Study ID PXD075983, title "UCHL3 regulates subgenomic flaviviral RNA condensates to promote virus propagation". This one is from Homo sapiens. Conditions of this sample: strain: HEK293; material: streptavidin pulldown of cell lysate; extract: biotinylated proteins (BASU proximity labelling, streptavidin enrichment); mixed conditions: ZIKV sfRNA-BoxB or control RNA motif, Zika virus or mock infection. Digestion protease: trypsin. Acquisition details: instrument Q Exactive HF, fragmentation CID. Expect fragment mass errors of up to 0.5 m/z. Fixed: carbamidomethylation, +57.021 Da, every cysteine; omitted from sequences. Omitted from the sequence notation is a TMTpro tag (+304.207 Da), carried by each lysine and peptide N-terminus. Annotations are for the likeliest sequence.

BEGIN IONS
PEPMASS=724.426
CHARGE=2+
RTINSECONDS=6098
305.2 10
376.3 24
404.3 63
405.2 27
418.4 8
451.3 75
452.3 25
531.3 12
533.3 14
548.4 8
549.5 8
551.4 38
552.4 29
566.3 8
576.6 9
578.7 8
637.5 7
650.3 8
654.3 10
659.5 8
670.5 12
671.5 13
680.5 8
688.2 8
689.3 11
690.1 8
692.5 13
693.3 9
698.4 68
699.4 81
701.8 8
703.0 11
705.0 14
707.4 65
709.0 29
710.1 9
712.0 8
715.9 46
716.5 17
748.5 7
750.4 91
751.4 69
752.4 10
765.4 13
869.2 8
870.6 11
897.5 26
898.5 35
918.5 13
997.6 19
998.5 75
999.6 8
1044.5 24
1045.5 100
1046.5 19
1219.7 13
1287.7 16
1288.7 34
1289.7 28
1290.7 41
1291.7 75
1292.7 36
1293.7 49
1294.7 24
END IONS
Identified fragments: a1 376.3 | b1 404.3 | y1 451.3 | y1 13C 452.3 | b2-H2O 533.3 | y2-H2O 548.4 | b2 551.4 | y2 566.3 | a3 670.5 | b3-H2O 680.5 | b3 698.4 | parent-H2O²⁺ 715.9 | y4 750.4 | y5 897.5 | b6 997.6 | y6 1044.5
Putative IDs:
- VFFPSDK [strong, 90%]
PTMs: only the fixed ones; Elemental formula: C57[13C]14H108N10[15N]4O17; Theoretical neutral mass: 1446.8368 Da; Bond coverage: 5 of 6; Source protein: Transcription elongation factor, mitochondrial (TEFM, Q96QE5); Order taken from the database: P4-S5